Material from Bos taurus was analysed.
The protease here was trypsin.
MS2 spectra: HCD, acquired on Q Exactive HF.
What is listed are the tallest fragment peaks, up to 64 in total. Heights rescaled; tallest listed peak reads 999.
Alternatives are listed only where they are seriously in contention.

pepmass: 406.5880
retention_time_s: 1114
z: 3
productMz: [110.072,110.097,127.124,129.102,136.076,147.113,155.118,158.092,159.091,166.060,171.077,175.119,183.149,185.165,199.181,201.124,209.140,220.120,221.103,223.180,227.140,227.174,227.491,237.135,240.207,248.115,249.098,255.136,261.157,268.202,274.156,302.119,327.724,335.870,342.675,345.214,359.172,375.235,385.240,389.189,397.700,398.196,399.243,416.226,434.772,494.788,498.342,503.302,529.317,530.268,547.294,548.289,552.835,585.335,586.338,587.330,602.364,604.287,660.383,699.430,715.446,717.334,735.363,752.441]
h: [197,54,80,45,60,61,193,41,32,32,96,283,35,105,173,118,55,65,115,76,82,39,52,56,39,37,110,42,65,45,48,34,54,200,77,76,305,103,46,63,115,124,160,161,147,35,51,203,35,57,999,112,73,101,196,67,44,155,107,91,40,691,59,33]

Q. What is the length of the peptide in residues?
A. Peptide length = 10 residues.

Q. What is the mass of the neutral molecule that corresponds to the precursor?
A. First m/z − 1.00728, then × 3: 1216.742 Da.

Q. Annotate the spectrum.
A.
110.072 → Imm-H
158.092 → y1-NH3
175.119 → y1
185.165 → a2
327.724 → y5++
335.870 → y8+++
385.240 → y6++
434.772 → y7++
494.788 → y8-NH3++
498.342 → y4
503.302 → y8++
552.835 → y9++
752.441 → y6-NH3

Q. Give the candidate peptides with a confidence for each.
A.
* LVHVDRPILR (confidence 99%)